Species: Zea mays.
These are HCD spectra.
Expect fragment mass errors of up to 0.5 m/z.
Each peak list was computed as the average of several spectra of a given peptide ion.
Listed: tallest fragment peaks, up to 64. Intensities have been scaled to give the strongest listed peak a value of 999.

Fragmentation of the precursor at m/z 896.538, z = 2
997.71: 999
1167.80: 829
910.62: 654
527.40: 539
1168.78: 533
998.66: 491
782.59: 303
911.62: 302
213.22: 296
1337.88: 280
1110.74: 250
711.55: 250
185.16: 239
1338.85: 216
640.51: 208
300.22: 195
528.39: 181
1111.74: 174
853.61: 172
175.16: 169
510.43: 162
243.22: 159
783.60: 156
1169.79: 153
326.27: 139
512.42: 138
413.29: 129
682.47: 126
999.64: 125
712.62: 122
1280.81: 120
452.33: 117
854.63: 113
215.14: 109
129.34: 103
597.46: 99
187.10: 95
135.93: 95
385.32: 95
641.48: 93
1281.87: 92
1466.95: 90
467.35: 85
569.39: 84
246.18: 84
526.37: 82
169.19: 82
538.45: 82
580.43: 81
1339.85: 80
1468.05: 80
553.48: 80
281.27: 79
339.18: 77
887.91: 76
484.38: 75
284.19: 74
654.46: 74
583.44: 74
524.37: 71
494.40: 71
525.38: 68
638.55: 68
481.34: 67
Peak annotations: y1 at 175.16 | a2 at 185.16 | b2 at 213.22 | y2 at 246.18 | b3 at 326.27 | y4-NH3 at 413.29 | a5 at 484.38 | b5-H2O at 494.40 | y5-NH3 at 510.43 | b5 at 512.42 | y5 at 527.40 | y5 isotope at 528.39 | a6 at 597.46 | y6 at 640.51 | y6 isotope at 641.48 | a7 at 654.46 | b7 at 682.47 | y7 at 711.55 | y7 isotope at 712.62 | y8 at 782.59 | y8 isotope at 783.60 | y9 at 853.61 | y9 isotope at 854.63 | p-H2O++ at 887.91 | y10 at 910.62 | y10 isotope at 911.62 | y11 at 997.71 | y11 isotope at 998.66 | y12 at 1110.74 | y12 isotope at 1111.74 | y13 at 1167.80 | y13 isotope at 1168.78 | y14 at 1280.81 | y14 isotope at 1281.87 | y15 at 1337.88 | y15 isotope at 1338.85 | y16 at 1466.95 | y16 isotope at 1468.05
Peptide candidates:
1. LVLEGLGLSGAAALPALAR, 99%
Theoretical neutral mass: 1791.0618 Da; Intensity explained: 79%; Cleavages seen: 15 of 18; Residues the ladder does not order: L1-V2, P15-L17